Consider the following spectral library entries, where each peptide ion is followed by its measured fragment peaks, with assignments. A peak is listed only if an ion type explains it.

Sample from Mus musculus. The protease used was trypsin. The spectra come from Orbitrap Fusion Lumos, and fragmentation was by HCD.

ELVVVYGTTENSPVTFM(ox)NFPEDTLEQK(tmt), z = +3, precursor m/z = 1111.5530
120.081,"0.05" [Imm-F]
169.133,"0.04" [int(PV-CO)]
171.149,"0.03" [int(VV-CO)]
197.128,"0.05" [int(PV)]
199.108,"0.04" [int(PE-CO)]
199.144,"0.06" [int(VV)]
215.139,"0.14" [a_2+]
225.123,"0.04" [b_2-H2O+]
227.102,"0.05" [int(PE)]
230.170,"0.12" [whole tag]
243.134,"0.29" [b_2+]
262.086,"0.06" [int(M(ox)N)]
280.165,"0.04" [int(PVT-H2O)]
295.111,"0.03" [int(FM(ox))]
298.176,"0.04" [int(PVT)]
324.192,"0.08" [b_3-H2O+]
342.129,"0.08" [int(PED)]
342.202,"0.32" [b_3+]
376.276,"0.21" [y_1+]
409.154,"0.06" [int(FM(ox)N)]
413.276,"0.05" [a_4+]
423.260,"0.06" [b_4-H2O+]
441.271,"0.19" [b_4+]
443.177,"0.05" [int(PEDT)]
487.308,"0.05" [y_2-NH3+]
504.334,"0.25" [y_2+]
510.201,"0.02" [int(TFM(ox)N)]
522.328,"0.03" [b_5-H2O+]
540.339,"0.05" [b_5+]
592.278,"0.03" [int(PVTFM(ox))]
594.819,"0.05" [y_8++]
615.365,"0.04" [y_3-H2O+]
633.376,"0.29" [y_3+]
685.302,"0.03" [int(PEDTLE)]
706.322,"0.03" [int(PVTFM(ox)N)]
746.460,"0.14" [y_4+]
847.508,"0.25" [y_5+]
1170.618,"0.10" [y_8-H2O+]
1188.629,"1.00" [y_8+]
1335.697,"0.11" [y_9+]
1432.711,"0.03" [y_10-NH3+]
1449.738,"0.07" [y_10+]
1532.776,"0.04" [y_11-CH4SO+]
Certainty: fairly high

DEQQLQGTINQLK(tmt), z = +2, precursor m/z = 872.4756
214.155,"0.05" [int(QL-CO)]
217.082,"0.24" [a_2+]
230.170,"0.28" [whole tag]
240.098,"0.27" [int(EQ-H2O)]
242.150,"0.11" [int(QL)]
243.109,"0.06" [int(NQ)]
245.077,"0.34" [b_2+]
257.125,"0.27" [int(QQ)]
258.109,"0.04" [int(EQ)]
355.125,"0.12" [b_3-H2O+]
370.209,"0.07" [int(QQL)]
373.136,"0.35" [b_3+]
376.276,"0.77" [y_1+]
483.184,"0.07" [b_4-H2O+]
484.168,"0.08" [b_4-NH3+]
489.360,"0.48" [y_2+]
501.195,"0.30" [b_4+]
596.268,"0.05" [b_5-H2O+]
600.393,"0.11" [y_3-NH3+]
614.279,"0.12" [b_5+]
617.419,"0.31" [y_3+]
714.435,"0.15" [y_4-NH3+]
731.462,"0.81" [y_4+]
844.546,"0.36" [y_5+]
945.593,"0.23" [y_6+]
984.603,"0.11" [y_7-H2O+]
985.589,"0.13" [y_7-NH3+]
1002.615,"1.00" [y_7+]
1112.662,"0.11" [y_8-H2O+]
1113.646,"0.36" [y_8-NH3+]
1130.673,"0.49" [y_8+]
1225.746,"0.04" [y_9-H2O+]
1226.732,"0.05" [y_9-NH3+]
1243.757,"0.28" [y_9+]
1354.789,"0.05" [y_10-NH3+]
1371.816,"0.04" [y_10+]
Certainty: high